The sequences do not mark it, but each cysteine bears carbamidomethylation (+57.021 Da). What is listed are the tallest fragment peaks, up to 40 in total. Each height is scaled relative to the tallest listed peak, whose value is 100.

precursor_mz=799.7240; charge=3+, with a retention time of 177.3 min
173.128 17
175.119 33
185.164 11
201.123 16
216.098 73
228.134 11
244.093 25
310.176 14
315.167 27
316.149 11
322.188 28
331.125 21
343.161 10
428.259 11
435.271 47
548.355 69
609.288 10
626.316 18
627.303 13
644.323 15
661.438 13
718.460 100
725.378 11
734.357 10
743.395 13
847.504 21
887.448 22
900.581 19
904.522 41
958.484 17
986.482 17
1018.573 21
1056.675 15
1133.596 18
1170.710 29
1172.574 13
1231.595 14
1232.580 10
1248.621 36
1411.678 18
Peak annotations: 175.119 (y1 +R), 322.188 (y2 +F), 435.271 (y3 +L), 548.355 (y4 +I), 661.438 (y5 +I), 718.460 (y6 +G), 847.504 (y7 +E), 904.522 (y8 +G), 1018.573 (y9 +N), 1133.596 (y10 +D), 1248.621 (y11 +D), 1411.678 (y12 +Y), 216.098 (b2 +TN), 315.167 (b3 +V), 644.323 (b6 +ESL), 743.395 (b7 +V), 986.482 (b9 +NE), 1231.595 (y11-NH3), 626.316 (b6-H2O), 627.303 (b6-NH3), 725.378 (b7-H2O), 958.484 (a9), 173.128 (int(SL-CO)), 201.123 (int(SL)), 244.093 (int(NE)), 316.149 (int(VES)), 343.161 (int(NVE))
Suggested sequence: TNVESLVNEYDDNGEGIILFR
ID confidence: confident
PTMs: none | Intensity explained: 79% | Cleavages seen: 16 of 20 | Protein match: Protein disulfide-isomerase A3 (PDIA3, P30101) | Residues: 187-207 | Organism: Homo sapiens | Residues the ladder does not order: T1-N2, E4-L6, N8-E9

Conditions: The material is from Homo sapiens. The sample: material: cultured cells; medium: RPMI 1640 with 10% fetal calf serum. The technique used to fragment the peptides was HCD.